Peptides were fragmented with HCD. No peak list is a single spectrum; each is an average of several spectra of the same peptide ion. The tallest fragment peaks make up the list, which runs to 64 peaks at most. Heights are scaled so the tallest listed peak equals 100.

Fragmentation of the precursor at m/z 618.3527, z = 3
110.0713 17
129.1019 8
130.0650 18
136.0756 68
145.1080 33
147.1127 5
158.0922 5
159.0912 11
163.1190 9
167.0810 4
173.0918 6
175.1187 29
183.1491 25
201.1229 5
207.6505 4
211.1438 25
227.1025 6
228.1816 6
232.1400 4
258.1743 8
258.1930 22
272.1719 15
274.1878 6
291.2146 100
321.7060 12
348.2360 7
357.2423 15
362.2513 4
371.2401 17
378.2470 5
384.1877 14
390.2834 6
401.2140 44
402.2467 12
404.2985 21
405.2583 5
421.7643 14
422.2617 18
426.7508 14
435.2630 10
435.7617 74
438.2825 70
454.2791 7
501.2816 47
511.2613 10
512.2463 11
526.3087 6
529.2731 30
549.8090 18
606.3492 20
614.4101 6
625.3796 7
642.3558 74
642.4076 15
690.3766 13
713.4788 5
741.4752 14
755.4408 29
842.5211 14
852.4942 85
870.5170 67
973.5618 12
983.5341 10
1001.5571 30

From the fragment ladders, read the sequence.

The uncharged mass of the precursor at m/z 618.3527 (3+) is 1852.036 Da.

y series (read from the C-terminus; start 19.018, water plus a proton):
y1 175.1187: +156.1009 = R
y3 401.2140: +226.0953 = a gap, perhaps E + P
y4 529.2731: +128.0591 = Q
y5 642.3558: +113.0827 = L/I
y6 755.4408: +113.0850 = L/I
y7 852.4942: +97.0534 = P
y8 983.5341: +131.0399 = M
Intact peptide (MH+) less the final y ion: 869.51 = an open gap

b series, read from the N-terminus, beginning at a proton (1.007):
b1 258.1930: +257.1857 = L/I with the terminal +144.10
b? 642.4076: +384.2146 = an open gap
b? 741.4752: +99.0676 = V
b? 870.5170: +129.0418 = E
b? 1001.5571: +131.0401 = M

These steps get as far as (itraq4)-L{384.2146}VEMPLLQ{226.0953}R, leaving the gaps open. Each L may be isoleucine.

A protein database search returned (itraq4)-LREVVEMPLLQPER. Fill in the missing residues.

The gap of 384.2146 is REV, calculated 384.212.
The gap of 226.0953 is PE, calculated 226.095.
Whole peptide: calculated 1852.036 Da, measured 1852.036.

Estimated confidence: very high
Peak annotations: {"145.1080": "tag ion", "158.0922": "y1-NH3", "175.1187": "y1", "183.1491": "internal PL-CO", "207.6505": "b2++", "211.1438": "internal PL", "227.1025": "internal PE", "258.1930": "b1", "272.1719": "b3++", "321.7060": "b4++", "371.2401": "b5++", "384.1877": "y3-NH3", "401.2140": "y3", "426.7508": "y7++", "435.7617": "b6++", "501.2816": "b7++", "511.2613": "y4-H2O", "512.2463": "y4-NH3", "526.3087": "b3-NH3", "529.2731": "y4", "549.8090": "b8++", "606.3492": "b9++", "614.4101": "a4", "625.3796": "b4-NH3", "642.3558": "y5", "642.4076": "b4", "713.4788": "a5", "741.4752": "b5", "755.4408": "y6", "842.5211": "a6", "852.4942": "y7", "870.5170": "b6", "973.5618": "a7", "983.5341": "y8", "1001.5571": "b7"}